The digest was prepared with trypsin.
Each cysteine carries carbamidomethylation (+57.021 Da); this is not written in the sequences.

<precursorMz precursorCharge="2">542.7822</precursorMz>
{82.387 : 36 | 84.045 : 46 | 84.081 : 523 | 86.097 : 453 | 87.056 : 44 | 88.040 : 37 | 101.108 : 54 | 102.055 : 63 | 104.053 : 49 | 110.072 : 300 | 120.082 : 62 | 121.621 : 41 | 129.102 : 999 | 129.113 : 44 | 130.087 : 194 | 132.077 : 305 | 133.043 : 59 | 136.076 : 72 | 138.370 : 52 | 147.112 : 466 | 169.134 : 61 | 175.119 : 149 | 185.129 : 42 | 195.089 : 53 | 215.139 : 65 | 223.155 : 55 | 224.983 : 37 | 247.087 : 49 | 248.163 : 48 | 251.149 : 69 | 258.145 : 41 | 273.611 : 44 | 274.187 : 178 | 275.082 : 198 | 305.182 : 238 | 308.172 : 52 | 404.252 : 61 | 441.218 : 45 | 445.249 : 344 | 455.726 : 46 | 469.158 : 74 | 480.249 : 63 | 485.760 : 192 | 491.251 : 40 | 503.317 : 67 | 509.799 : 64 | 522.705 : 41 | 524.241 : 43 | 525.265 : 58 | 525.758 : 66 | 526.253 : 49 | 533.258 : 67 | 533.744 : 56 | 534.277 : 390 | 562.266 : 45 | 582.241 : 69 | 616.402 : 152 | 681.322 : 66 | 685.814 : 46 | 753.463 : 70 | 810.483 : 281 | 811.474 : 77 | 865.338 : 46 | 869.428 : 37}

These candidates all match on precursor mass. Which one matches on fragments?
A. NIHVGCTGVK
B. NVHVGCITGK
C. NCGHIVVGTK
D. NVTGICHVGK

Option C: NCGHIVVGTK. How many b and y ions does each candidate match? 4 for A, 4 for B, 13 for C and 3 for D.

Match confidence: firm, 99%
Identified fragments: 84.081 = imm. K-NH3 | 86.097 = imm. L/I | 87.056 = a1 | 101.108 = imm. K | 110.072 = imm. H | 129.102 = y1-H2O | 130.087 = y1-NH3 | 133.043 = imm. C(cam) | 147.112 = y1 | 195.089 = internal GH | 223.155 = internal HI-CO | 247.087 = a2 | 248.163 = y2 | 251.149 = internal HI | 258.145 = internal VGT | 275.082 = b2 | 305.182 = y3 | 308.172 = internal GHI | 404.252 = y4 | 469.158 = b4 | 485.760 = y9++ | 503.317 = y5 | 534.277 = precursor-NH3++ | 582.241 = b5 | 616.402 = y6 | 681.322 = b6 | 753.463 = y7 | 810.483 = y8